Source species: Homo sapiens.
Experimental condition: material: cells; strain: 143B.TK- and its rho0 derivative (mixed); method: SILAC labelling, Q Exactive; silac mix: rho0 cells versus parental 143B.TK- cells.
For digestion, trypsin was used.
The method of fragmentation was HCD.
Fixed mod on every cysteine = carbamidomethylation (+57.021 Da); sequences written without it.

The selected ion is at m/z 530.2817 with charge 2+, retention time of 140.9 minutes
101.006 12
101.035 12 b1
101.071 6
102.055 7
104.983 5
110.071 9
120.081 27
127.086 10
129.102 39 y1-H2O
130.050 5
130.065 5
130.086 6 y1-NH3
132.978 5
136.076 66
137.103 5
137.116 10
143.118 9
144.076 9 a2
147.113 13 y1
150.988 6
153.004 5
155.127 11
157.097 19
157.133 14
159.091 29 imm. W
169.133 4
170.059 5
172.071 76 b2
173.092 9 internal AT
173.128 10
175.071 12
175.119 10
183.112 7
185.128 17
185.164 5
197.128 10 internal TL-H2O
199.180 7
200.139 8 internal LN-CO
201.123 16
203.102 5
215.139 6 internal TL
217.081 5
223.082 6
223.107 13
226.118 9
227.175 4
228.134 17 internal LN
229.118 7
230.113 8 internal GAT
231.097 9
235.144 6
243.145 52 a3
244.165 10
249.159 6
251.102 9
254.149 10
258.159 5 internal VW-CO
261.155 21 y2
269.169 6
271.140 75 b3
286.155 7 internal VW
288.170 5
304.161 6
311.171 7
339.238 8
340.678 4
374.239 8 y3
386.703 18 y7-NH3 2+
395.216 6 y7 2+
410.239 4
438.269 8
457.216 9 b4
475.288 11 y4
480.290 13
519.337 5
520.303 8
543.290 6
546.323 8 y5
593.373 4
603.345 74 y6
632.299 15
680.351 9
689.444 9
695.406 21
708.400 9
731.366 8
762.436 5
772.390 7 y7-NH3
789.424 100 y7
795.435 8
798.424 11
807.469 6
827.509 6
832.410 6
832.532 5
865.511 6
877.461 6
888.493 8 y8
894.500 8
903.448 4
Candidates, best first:
#1 [Carbamyl]-GAVWGATLNK [0.99]
Modified residues: carbamylation on the N-terminus; Formula: C47H74N14O14; Calculated mass: 1058.5509 Da; Error: -1.9 ppm; Share of listed intensity explained: 50%; Bond coverage: 9 of 9; Protein match: Serine-threonine kinase receptor-associated protein (STRAP, Q9Y3F4); Position in protein: 60-69; Neutral mass: 1058.549 Da